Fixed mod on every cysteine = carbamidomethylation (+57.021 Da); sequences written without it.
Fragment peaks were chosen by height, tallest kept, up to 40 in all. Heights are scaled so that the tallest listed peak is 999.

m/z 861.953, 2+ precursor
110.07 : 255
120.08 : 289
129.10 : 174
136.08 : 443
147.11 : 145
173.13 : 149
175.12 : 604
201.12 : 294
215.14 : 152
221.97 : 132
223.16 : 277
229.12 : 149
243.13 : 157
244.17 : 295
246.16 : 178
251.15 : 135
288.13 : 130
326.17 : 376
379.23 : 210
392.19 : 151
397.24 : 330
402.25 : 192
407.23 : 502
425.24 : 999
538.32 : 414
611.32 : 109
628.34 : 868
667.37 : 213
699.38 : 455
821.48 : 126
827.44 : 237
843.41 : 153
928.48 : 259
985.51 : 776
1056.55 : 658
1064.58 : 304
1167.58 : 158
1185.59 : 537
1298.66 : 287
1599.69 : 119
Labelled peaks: 173.13 [internal TV-28]; 175.12 [y1]; 201.12 [internal TV]; 215.14 [internal IT]; 243.13 [internal LE]; 246.16 [y2]; 326.17 [b3]; 397.24 [a4]; 402.25 [y4]; 407.23 [b4-18]; 425.24 [b4]; 538.32 [b5]; 628.34 [y6]; 667.37 [b6]; 699.38 [y7]; 827.44 [y8]; 928.48 [y9]; 985.51 [y10]; 1056.55 [y11]; 1167.58 [y12-18]; 1185.59 [y12]; 1298.66 [y13]
Assignment: [Gln->pyro-Glu]-QITVLEAGTQAPEGVAR (99%)
Mods: cyclisation to pyroglutamate on the N-terminus; Share of listed intensity explained: 71%; Protein match: CDK5 regulatory subunit-associated protein 3 (CDK5RAP3, Q96JB5)

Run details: Derived from Homo sapiens. Sample details: material: liver tissue; method: LC-MS/MS, Q Exactive HF. Fragment ions were generated by HCD.